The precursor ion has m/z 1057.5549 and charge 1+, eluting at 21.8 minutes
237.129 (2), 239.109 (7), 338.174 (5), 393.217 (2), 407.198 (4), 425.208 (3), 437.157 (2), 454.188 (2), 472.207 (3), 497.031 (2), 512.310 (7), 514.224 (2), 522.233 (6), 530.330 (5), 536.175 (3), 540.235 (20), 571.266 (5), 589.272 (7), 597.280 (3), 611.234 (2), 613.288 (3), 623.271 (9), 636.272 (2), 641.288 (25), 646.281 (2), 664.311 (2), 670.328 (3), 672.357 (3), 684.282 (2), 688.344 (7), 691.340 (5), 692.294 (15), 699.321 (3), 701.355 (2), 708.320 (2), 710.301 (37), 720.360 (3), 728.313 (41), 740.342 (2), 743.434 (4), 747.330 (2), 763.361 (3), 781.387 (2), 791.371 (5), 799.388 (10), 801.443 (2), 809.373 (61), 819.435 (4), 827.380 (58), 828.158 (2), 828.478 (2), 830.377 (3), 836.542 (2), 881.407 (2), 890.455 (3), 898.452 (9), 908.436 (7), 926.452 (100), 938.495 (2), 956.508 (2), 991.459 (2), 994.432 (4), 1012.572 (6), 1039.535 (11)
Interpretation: THVSDTSVVL
Confidence in the match: 0.99
Close rivals: none
Error: +2.3 ppm
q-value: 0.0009
Neutral mass: 1056.548 Da
Order not fixed by the main ion series: none
Assigned peaks:
- b9, 926.452
- b8-H2O, 809.373
- b8, 827.380
- b7, 728.313
- b7-H2O, 710.301
- b6, 641.288
- b5, 540.235
- p-H2O, 1039.535
- a8, 799.388
- b6-H2O, 623.271
- a9, 898.452
- b2, 239.109
- b9-H2O, 908.436
- b5-H2O, 522.233
- b3, 338.174
- y8, 819.435
- a6, 613.288
- b4, 425.208
- y7, 720.360
- int(HV), 237.129
- y9, 956.508
- y8-H2O, 801.443
- y9-H2O, 938.495

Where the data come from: This one is from Homo sapiens. Conditions of this sample: material: pleural effusion cells; clinical group: epithelioid malignant pleural mesothelioma; extract: HLA class I peptides (W6/32 immunoprecipitation). These are peptides measured without any protease digest. Measured on Bruker Daltonics timsTOF series.